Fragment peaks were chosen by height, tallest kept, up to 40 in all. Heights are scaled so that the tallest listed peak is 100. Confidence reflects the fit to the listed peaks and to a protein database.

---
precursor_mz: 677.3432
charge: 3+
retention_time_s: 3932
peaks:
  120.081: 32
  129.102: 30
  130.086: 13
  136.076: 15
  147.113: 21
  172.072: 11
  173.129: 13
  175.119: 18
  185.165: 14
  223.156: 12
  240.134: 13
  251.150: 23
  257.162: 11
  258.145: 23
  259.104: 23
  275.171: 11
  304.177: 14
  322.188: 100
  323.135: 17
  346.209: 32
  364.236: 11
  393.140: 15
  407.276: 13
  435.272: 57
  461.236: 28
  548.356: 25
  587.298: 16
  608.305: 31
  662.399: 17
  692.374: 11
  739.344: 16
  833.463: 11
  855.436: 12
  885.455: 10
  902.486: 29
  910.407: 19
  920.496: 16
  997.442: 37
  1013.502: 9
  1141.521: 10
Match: ALHIINNGSISGNMFDAQK (confident)
Theoretical neutral mass: 2029.0051 Da
Precursor error: +1.3 ppm
Share of listed intensity explained: 79%
Protein match: Modulator of DNA gyrase family protein (TDE_1310, Q73N46)
Protein positions: 384-402
Neutral mass: 2029.008 Da
Order not shown by the fragments: A1-H3, N7-G8, G12-N13
Ion assignments: 322.188 b3+; 435.272 b4+; 997.442 y9+; 120.081 immonium F; 346.209 y3+; 608.305 y5+; 129.102 y1-H2O+; 902.486 b9-H2O+; 461.236 y4+; 548.356 b5+; 259.104 internal NGS; 258.145 y2-NH3+; 251.150 internal LH; 147.113 y1+; 910.407 y8+; 662.399 b6+; 739.344 y6+; 920.496 b9+; 304.177 b3-H2O+; 407.276 a4+; 130.086 y1-NH3+; 223.156 internal LH-CO; 257.162 y2-H2O+; 275.171 y2+; 833.463 b8+; 172.072 internal NG; 364.236 internal LHI

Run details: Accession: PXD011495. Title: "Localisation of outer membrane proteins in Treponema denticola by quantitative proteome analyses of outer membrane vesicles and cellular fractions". Source organism: Treponema denticola ATCC 35405. Sample details: strain: ATCC 35405. The peptides result from digestion with trypsin. Fragmentation: HCD; instrument: Q Exactive.